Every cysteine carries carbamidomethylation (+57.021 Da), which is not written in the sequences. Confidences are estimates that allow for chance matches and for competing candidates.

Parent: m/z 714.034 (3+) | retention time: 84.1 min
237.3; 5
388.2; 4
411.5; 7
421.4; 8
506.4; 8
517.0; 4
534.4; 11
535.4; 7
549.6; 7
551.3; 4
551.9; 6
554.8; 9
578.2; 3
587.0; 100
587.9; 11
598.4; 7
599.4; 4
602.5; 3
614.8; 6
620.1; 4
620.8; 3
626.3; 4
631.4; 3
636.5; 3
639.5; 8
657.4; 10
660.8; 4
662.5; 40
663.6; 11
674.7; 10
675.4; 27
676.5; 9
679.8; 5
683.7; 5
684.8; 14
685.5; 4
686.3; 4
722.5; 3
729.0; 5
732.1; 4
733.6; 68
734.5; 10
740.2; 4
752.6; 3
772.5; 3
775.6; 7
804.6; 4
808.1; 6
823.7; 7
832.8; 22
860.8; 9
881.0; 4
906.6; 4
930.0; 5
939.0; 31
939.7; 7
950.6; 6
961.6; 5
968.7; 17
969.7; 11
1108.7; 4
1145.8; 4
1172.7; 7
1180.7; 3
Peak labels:
y3 +VM[+15.9949]R	421.4
y4 +L	534.4
y5 +Q	662.5
y7 +WL	961.6
y9 +PN	1172.7
y9(2+)	587.0
y10(2+) +V	636.5
y11(2+) +P	684.8
y12(2+) +P	733.6
y14(2+) +PT	832.8
y16(2+) +PD	939.0
b6	675.4
b7 +P	772.5
b9 +PV	968.7
b13(2+)	740.2
b15(2+) +QL	860.8
b6-H2O	657.4
b12-H2O(2+)	674.7
a2	237.3
y5 13C	663.6
b6 13C	676.5
b9 13C	969.7
First choice: YTPDPTPPVPNWLQLVM[+15.9949]R
Confidence in the match: 99%
Share of listed intensity explained: 66%
Backbone bonds with an ion: 10 of 17
Source protein: Protein timeless (tim, P49021)
Order not fixed by the main ion series: Y1-T2, P3-D4, P5-T6, P10-N11, W12-L13, V16-R18

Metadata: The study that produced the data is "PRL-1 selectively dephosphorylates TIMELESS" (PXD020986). The analysed material came from Drosophila melanogaster. Sample conditions: strain: S2; material: cells, immunoprecipitated gel band. Cleaved with trypsin. The mass spectrometer used was LTQ Orbitrap Elite, with CID as the fragmentation method. MS2 resolution: low (0.5 m/z tolerance).